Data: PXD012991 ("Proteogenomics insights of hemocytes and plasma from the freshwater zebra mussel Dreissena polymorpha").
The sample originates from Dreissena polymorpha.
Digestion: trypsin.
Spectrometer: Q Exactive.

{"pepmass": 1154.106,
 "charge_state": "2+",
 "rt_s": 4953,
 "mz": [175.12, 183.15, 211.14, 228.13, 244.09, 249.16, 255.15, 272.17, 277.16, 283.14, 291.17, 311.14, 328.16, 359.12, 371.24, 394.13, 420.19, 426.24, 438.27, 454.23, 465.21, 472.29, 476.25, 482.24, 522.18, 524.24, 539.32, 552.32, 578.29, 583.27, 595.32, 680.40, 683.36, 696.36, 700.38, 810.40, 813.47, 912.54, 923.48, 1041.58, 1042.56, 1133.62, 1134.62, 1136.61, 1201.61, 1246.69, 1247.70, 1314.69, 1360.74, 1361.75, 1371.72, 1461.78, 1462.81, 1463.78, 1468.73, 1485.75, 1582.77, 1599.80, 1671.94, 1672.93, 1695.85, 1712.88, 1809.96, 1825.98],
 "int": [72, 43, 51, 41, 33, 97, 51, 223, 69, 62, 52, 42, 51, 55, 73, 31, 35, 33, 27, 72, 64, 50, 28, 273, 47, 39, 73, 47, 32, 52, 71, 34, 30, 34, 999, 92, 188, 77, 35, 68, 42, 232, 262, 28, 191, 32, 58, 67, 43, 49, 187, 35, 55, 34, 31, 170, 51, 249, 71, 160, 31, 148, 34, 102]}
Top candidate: FYK(carb)LLNNGLC(cam)EVIPMTVPR
Certainty: 0.90
PTMs: carbamylation on K3 and carbamidomethylation on C10
Molecular formula: C104H167N27O28S2
Explained intensity: 63%
Cleavages seen: 16 of 18
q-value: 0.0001
Protein match: Coronin (DPMN_178952, A0A9D4EDQ1)
Order taken from the database: F1-Y2, P14-M15
Peak annotations:
* 700.38 = y6
* 482.24 = b3
* 1599.80 = y14
* 272.17 = y2
* 1201.61 = y10
* 813.47 = y7
* 1371.72 = y12
* 1485.75 = y13
* 1712.88 = y15
* 1825.98 = y16
* 912.54 = y8
* 371.24 = y3
* 175.12 = y1
* 595.32 = b4
* 1041.58 = y9
* 1314.69 = y11
* 465.21 = b3-NH3
* 283.14 = a2
* 211.14 = IP internal
* 1582.77 = y14-NH3
* 255.15 = y2-NH3
* 472.29 = y4
* 183.15 = IP-CO internal
* 311.14 = b2
* 228.13 = LN internal
* 578.29 = b4-NH3
* 1695.85 = y15-NH3
* 1468.73 = y13-NH3
* 683.36 = y6-NH3